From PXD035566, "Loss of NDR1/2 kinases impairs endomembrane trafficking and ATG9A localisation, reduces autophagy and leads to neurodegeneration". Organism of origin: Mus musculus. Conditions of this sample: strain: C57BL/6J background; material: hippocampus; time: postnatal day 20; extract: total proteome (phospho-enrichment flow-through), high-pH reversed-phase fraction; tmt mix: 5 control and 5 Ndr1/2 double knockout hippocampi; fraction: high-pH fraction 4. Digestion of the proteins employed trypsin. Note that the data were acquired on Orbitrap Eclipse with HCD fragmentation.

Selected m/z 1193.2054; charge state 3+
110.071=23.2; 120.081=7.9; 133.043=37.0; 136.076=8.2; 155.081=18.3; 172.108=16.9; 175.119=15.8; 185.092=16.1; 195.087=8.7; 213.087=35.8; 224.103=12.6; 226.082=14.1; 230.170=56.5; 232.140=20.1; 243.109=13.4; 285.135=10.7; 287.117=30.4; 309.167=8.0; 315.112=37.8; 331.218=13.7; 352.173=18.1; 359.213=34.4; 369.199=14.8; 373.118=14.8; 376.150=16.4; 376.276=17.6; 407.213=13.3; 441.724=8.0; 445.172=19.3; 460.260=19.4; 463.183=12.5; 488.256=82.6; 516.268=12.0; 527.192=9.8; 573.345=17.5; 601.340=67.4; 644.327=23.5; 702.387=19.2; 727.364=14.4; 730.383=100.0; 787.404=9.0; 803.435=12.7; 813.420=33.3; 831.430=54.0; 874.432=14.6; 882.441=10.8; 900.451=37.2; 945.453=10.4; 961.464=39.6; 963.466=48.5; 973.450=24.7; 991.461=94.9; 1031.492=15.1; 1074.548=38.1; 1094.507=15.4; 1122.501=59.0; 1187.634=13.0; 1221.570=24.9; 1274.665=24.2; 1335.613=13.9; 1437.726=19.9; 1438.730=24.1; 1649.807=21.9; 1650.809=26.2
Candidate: (tmt)-EELETC(cam)MVNQSPGC(cam)PDYSILSFM(ox)GAFHGR
P(correct): 99%
Modifications: a TMT 6/10/11-plex tag on the N-terminus, carbamidomethylation on C6, carbamidomethylation on C14 and oxidation on M23
Precursor error: -1.2 ppm
Species: Mus musculus
Observed mass: 3576.594 Da
Explained peaks: {"b4": 730.383, "b6": 991.461, "b2": 488.256, "b3": 601.340, "b7": 1122.501, "intact tag": 230.170, "b5": 831.430, "a6": 963.466, "y9-64": 961.464, "y10-64": 1074.548, "int(PGC(cam))": 315.112, "imm. C(cam)": 133.043, "int(PD)": 213.087, "b1": 359.213, "b5-18": 813.420, "y15-64 isotope": 1650.809, "b8": 1221.570, "b6-18": 973.450, "y12-64": 1274.665, "y13-64 isotope": 1438.730, "y6": 644.327, "imm. H": 110.071, "y15-64": 1649.807, "y2": 232.140, "y13-64": 1437.726, "a2": 460.260, "a4": 702.387, "int(PG)": 155.081, "y3-17": 352.173, "a3": 573.345, "int(PDY)": 376.150, "int(SP)": 185.092, "y1": 175.119, "a7": 1094.507, "int(C(cam)PD)": 373.118, "y3": 369.199, "y8-64": 874.432, "y7-64": 727.364, "b9": 1335.613, "a1": 331.218, "int(NQ)": 243.109, "y11-64": 1187.634, "a5": 803.435, "int(PDYS)": 463.183, "y4": 516.268, "int(FH)": 285.135, "int(PGC(cam)PD)": 527.192, "int(HG)": 195.087, "imm. Y": 136.076, "imm. F": 120.081}